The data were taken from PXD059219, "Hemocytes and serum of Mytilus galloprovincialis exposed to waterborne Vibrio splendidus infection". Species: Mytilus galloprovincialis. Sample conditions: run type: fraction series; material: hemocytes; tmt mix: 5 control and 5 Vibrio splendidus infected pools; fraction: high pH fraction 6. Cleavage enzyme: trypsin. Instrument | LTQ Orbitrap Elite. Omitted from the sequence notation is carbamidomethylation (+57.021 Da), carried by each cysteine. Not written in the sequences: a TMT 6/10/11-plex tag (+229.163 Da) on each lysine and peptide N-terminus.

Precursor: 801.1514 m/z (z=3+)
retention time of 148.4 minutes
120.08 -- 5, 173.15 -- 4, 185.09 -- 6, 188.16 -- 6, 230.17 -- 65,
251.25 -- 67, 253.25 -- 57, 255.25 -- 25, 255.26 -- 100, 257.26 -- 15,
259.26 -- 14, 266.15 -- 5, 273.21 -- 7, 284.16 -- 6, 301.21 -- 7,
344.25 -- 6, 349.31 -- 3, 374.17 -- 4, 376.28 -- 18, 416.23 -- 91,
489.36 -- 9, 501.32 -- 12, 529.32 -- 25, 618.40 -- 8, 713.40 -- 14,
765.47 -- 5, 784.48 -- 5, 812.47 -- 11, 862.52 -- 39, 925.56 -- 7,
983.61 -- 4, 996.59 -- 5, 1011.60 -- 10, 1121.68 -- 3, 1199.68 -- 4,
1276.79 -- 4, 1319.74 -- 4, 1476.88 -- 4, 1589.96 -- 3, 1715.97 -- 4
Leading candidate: ADIPSVIAEGKPFEIK
Estimated confidence: very high, 99%
Mass error: +3.6 ppm | Share of listed intensity explained: 52% | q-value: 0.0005 | Order taken from the database: P4-S5, G10-K11
Peak labels: 120.08: imm F | 230.17: tag ion | 266.15: int(PSV-H2O) | 273.21: a1 | 284.16: int(PSV) | 301.21: b1 | 374.17: int(PFE) | 376.28: y1 | 416.23: b2 | 489.36: y2 | 501.32: a3 | 529.32: b3 | 618.40: y3 | 713.40: b5 | 765.47: y4 | 784.48: a6 | 812.47: b6 | 862.52: y5 | 925.56: b7 | 996.59: b8 | 1276.79: y7 | 1476.88: y9 | 1589.96: y10